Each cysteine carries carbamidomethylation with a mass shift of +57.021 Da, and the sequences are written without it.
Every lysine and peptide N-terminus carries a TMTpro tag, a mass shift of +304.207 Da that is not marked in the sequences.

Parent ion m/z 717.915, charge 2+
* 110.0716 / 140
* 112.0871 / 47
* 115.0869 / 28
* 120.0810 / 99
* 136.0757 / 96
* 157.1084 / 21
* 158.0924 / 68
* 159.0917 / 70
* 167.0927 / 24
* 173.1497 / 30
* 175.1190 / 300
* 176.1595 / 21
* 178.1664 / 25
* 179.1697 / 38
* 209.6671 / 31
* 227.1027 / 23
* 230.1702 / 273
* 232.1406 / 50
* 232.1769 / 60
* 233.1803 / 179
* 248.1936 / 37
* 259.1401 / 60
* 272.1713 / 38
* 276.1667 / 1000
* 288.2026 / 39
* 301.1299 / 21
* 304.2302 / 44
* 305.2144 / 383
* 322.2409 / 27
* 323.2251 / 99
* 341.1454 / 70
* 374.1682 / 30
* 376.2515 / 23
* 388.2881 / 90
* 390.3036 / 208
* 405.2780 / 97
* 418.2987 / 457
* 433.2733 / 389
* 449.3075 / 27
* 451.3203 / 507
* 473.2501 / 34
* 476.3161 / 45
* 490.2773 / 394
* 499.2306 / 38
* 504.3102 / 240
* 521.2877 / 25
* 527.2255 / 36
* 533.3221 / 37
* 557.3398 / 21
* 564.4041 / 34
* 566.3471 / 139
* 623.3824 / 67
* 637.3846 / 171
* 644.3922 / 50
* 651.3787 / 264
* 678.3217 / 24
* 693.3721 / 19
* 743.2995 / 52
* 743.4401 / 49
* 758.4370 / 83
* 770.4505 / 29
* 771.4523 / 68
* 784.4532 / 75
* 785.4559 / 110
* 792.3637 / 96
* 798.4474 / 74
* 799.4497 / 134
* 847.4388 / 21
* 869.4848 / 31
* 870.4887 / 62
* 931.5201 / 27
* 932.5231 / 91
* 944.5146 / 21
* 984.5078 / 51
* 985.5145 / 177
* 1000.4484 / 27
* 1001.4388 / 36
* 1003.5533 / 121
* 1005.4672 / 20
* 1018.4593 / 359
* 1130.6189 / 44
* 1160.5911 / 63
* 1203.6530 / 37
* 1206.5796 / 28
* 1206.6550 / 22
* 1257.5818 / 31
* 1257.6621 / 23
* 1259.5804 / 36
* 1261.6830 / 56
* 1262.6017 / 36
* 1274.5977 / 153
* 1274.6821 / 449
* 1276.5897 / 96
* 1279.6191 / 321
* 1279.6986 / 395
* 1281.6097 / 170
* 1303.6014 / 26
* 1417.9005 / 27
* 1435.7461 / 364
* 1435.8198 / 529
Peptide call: QAFFADK
ID confidence: secure, 99%
Modified residues: only the fixed ones; Formula: C55[13C]14H105N11[15N]4O17; Theoretical neutral mass: 1433.8164 Da; Bonds covered: 6 of 6; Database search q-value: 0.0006
Peak labels: F immonium 120.08, cleaved tag 305.21, a1+ 405.28, b1+ 433.27, y1+ 451.32, a2+ 476.32, b2+ 504.31, y2+ 566.35, a3+ 623.38, y3+ 637.38, b3+ 651.38, a4+ 770.45, y4+ 784.45, b4+ 798.45, b5+ 869.48, y5+ 931.52, b6+ 984.51

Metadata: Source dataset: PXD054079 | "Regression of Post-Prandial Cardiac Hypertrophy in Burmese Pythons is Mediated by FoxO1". Sample from Python bivittatus. Sample conditions: material: heart ventricle tissue; mixed: pooled feeding timepoints (TMT multiplex). The digestion used trypsin. What were the spectra measured on? Q Exactive HF-X. Note that fragments of known charge are reported as if singly charged.